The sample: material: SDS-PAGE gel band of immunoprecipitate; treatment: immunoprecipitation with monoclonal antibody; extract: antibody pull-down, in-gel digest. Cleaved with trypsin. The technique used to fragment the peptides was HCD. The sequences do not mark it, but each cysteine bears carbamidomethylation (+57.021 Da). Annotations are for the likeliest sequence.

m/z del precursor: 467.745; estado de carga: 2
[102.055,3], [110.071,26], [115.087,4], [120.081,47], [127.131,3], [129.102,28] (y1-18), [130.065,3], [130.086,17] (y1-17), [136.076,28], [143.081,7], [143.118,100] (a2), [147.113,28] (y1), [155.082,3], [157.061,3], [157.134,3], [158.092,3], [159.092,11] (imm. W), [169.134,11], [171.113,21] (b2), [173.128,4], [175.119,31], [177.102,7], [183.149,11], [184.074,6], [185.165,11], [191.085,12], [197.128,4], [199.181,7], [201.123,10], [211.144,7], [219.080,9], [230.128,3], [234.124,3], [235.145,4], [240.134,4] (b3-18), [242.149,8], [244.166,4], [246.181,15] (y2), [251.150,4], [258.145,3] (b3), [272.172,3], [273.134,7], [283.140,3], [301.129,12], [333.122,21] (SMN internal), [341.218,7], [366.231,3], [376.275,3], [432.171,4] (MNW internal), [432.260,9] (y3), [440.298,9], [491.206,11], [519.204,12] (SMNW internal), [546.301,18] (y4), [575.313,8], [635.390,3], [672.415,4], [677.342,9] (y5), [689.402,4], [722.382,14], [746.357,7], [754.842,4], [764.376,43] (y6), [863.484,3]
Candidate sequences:
1. GLSMNWVK: 0.99
Chemical formula: C42H67N11O11S
Calculated mass: 933.4742 Da
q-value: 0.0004